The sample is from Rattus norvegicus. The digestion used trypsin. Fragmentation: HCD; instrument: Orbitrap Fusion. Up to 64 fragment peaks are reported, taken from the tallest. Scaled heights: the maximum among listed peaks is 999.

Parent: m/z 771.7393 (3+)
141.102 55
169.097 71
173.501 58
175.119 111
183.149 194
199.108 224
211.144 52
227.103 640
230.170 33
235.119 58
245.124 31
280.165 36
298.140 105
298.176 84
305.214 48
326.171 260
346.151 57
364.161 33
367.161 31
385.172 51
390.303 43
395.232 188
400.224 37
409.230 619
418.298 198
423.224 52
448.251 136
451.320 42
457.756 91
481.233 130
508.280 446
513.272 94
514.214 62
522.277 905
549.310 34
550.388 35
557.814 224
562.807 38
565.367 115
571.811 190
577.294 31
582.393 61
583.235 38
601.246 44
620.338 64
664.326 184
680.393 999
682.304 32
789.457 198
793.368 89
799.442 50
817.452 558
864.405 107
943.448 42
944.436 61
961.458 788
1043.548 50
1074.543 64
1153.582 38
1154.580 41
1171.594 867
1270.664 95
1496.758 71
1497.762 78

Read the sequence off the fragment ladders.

Given a precursor m/z of 771.7393 and a charge of 3+, the neutral mass equals 2312.196 Da.

The y ions, taken from the C-terminus, build up from water plus a proton (19.018):
y1 175.119: +156.101 = R
y? 448.251: +273.132 = a gap, perhaps C(+57.02) + L/I
y? 577.294: +129.043 = E
y? 664.326: +87.032 = S
y? 793.368: +129.042 = E
y? 864.405: +71.037 = A
y? 961.458: +97.053 = P
y? 1074.543: +113.085 = L/I
y? 1171.594: +97.051 = P
y? 1270.664: +99.070 = V
y? 1496.758: +226.094 = a gap, perhaps E + P
Mass difference, last y ion to MH+: 816.45 = an unassigned stretch

b ladder (N-terminus first), start = proton (1.007):
b1 418.298: +417.291 = L/I with the terminal +304.21
b2 565.367: +147.069 = F
b3 680.393: +115.026 = D
b4 817.452: +137.059 = H
b6 1043.548: +226.096 = a gap, perhaps E + P

From these steps alone: [TMTpro]-LFDH<226.096>VPLPAESE<273.132>R. L = Leu or Ile.

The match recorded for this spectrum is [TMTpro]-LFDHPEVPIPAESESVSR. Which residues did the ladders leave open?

Gap 226.096 -> PE (226.095)
Gap 273.132 -> SVS (273.132)
Its calculated mass is 2312.197 Da, and the precursor gives 2312.196.

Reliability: 0.99
Fragment ions: y1 +R at 175.119 | y4 +SVS at 448.251 | y5 +E at 577.294 | y6 +S at 664.326 | y7 +E at 793.368 | y8 +A at 864.405 | y9 +P at 961.458 | y9(2+) at 481.233 | y10 +I at 1074.543 | y11 +P at 1171.594 | y12 +V at 1270.664 | y14 +PE at 1496.758 | b1 +[TMTpro]-L at 418.298 | b2 +F at 565.367 | b3 +D at 680.393 | b4 +H at 817.452 | b4(2+) at 409.230 | b5(2+) +P at 457.756 | b6 +E at 1043.548 | b6(2+) at 522.277 | b7(2+) +V at 571.811 | b8(2+) +P at 620.338 | y2-17 at 245.124 | y9-18 at 943.448 | y9-17 at 944.436 | y11-18 at 1153.582 | b4-18 at 799.442 | b4-18(2+) at 400.224 | b6-18(2+) at 513.272 | b7-18(2+) at 562.807 | a1 at 390.303 | a4 at 789.457 | int PA-28 at 141.102 | int PA at 169.097 | int PI-28 at 183.149 | int PE-28 at 199.108 | int PI at 211.144 | int PE at 227.103 | int HP at 235.119 | int PAE at 298.140 | int PEV at 326.171 | int HPE-18 at 346.151 | int HPE at 364.161 | int PAES at 385.172 | int PEVP at 423.224 | int PIPAE at 508.280 | int PAESE at 514.214 | int PAESES at 601.246 | tag ion at 305.214 | y11-18 M+1 at 1154.580 | y14 M+1 at 1497.762